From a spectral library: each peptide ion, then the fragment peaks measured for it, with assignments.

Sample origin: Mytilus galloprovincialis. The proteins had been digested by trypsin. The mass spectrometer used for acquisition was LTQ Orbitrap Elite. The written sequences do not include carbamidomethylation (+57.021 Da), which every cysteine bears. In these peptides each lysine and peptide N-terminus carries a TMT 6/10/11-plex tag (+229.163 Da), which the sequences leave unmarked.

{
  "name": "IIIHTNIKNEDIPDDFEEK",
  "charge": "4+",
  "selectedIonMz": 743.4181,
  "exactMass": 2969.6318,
  "ms2": [[101.069,24],[110.071,47,"imm H"],[120.081,20,"imm F"],[133.043,6],[136.076,13],[146.092,11],[175.119,12],[201.123,5],[213.087,5],[216.097,4],[230.170,63,"cleaved tag"],[251.247,68],[253.254,57],[255.249,30],[255.261,74],[257.255,27],[259.274,100],[261.101,7],[276.065,5],[288.203,12],[289.096,10],[301.244,5],[315.259,5,"a1"],[328.114,10,"internal PDD"],[329.238,7],[330.270,5],[333.086,11],[343.254,8,"b1"],[376.275,33,"y1"],[388.388,26],[404.122,8],[416.124,6],[456.338,22,"b2"],[461.144,28],[490.318,18],[505.318,18,"y2"],[546.234,9],[569.422,35,"b3"],[591.333,5],[634.360,17,"y3"],[637.386,39],[644.345,9],[679.360,5],[706.478,5,"b4"],[716.381,5,"internal KNED"],[750.470,22],[781.430,10,"y4"],[826.426,4],[829.463,5],[883.453,9],[896.454,7,"y5"],[913.534,18],[943.503,4],[979.519,29],[1003.548,7],[1011.478,6,"y6"],[1044.549,9],[1083.635,7],[1108.535,12,"y7"],[1151.557,4],[1181.603,6],[1198.665,6],[1750.013,10,"b11"],[2074.066,6]]
}
Conf.: 99%

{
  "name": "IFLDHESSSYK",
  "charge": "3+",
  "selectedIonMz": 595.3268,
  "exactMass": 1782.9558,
  "ms2": [[100.112,3],[102.055,3,"imm E"],[110.071,97,"imm H"],[120.081,9,"imm F"],[136.076,8,"imm Y"],[141.103,4],[167.093,3],[175.119,5],[176.160,3],[188.160,3],[213.160,3],[225.099,4],[230.170,47,"cleaved tag"],[240.099,3],[251.248,63],[253.254,60],[255.248,31],[255.261,55],[259.262,41],[259.274,66],[315.260,7,"a1"],[330.271,5],[343.253,16,"b1"],[376.276,23,"y1"],[385.219,4],[395.327,3],[420.793,3],[422.992,3],[446.098,3],[473.255,3],[482.153,3],[490.323,27,"b2"],[503.642,3],[523.024,3],[539.340,3,"y2"],[539.587,3],[551.214,3],[557.070,4],[588.794,3],[603.409,4,"b3"],[626.371,13,"y3"],[646.448,3],[671.574,3],[685.126,3],[697.444,3],[711.557,3],[713.401,11,"y4"],[717.431,4],[718.433,100,"b4"],[794.507,4],[800.435,19,"y5"],[819.671,3],[835.861,4],[922.868,3],[929.479,9,"y6"],[1033.655,6],[1045.047,4],[1108.760,4],[1168.281,5],[1460.216,4],[1478.125,4],[1521.861,4],[1670.500,4],[1799.642,5]]
}
Conf.: 99%

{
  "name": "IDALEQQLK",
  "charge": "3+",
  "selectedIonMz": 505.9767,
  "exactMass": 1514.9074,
  "ms2": [[101.069,13,"imm Q"],[102.055,17,"imm E"],[120.081,2],[136.076,17],[141.102,2],[146.092,2],[169.097,1],[175.119,4],[175.156,1],[186.124,2],[188.160,1],[195.076,2],[197.128,6],[212.103,2],[223.071,2],[230.170,34,"cleaved tag"],[239.114,2],[240.097,15,"internal EQ-H2O"],[249.160,6],[251.247,39],[253.254,16],[255.249,9],[255.261,39],[257.125,3,"internal QQ"],[258.108,2,"internal EQ"],[259.262,6],[308.160,3],[315.259,9,"a1"],[331.254,2],[332.160,2],[343.254,10,"b1"],[351.130,2],[351.312,1],[359.248,1,"y1-NH3"],[360.281,2],[375.273,1],[376.275,68,"y1"],[386.260,1],[386.296,2],[458.281,84,"b2"],[489.359,47,"y2"],[501.323,19,"a3"],[529.318,100,"b3"],[572.387,3],[599.406,2,"y3-H2O"],[600.390,16,"y3-NH3"],[614.407,16,"a4"],[617.418,17,"y3"],[642.402,55,"b4"],[710.438,1],[711.424,4],[727.455,1],[728.450,6,"y4-NH3"],[735.450,10],[743.449,11,"a5"],[745.475,2,"y4"],[771.444,30,"b5"],[773.534,2],[788.472,2],[839.486,3],[840.479,2],[848.534,2],[899.505,4,"b6"],[3250.834,2]]
}
Conf.: 99%